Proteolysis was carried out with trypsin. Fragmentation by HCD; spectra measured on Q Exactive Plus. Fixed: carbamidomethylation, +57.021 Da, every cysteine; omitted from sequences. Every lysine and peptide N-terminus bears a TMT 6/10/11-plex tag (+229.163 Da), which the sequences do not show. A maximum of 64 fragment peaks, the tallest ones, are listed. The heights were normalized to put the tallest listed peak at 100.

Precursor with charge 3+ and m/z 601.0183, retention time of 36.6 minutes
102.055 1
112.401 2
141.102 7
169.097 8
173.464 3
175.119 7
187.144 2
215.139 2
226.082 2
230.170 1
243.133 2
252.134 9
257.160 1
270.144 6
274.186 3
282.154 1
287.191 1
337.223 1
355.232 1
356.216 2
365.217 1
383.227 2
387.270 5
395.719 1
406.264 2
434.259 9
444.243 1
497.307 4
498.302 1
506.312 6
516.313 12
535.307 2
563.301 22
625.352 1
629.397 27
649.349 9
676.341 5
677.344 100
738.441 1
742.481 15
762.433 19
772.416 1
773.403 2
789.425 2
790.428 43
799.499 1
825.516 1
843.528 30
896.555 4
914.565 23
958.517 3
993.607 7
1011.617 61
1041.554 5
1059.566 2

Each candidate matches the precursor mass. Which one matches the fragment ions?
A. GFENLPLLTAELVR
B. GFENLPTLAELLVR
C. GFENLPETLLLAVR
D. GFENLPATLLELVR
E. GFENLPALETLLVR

It is D, GFENLPATLLELVR.

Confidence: firm
Ions assigned:
102.055	immonium E
141.102	internal PA-CO
169.097	internal PA
175.119	y1+
187.144	internal TL-CO
215.139	internal TL
230.170	intact tag
243.133	internal LE
252.134	internal PAT-H2O
257.160	y2-NH3+
270.144	internal PAT
274.186	y2+
287.191	b1+
356.216	internal LLE
383.227	internal LPAT
387.270	y3+
406.264	a2+
434.259	b2+
497.307	y9-H2O++
498.302	y4-H2O+
506.312	y9++
516.313	y4+
535.307	a3+
563.301	b3+
625.352	internal PATLLE
629.397	y5+
649.349	a4+
677.344	b4+
742.481	y6+
762.433	a5+
772.416	b5-H2O+
773.403	b5-NH3+
790.428	b5+
825.516	y7-H2O+
843.528	y7+
896.555	y8-H2O+
914.565	y8+
958.517	b7+
993.607	y9-H2O+
1011.617	y9+
1041.554	b8-H2O+
1059.566	b8+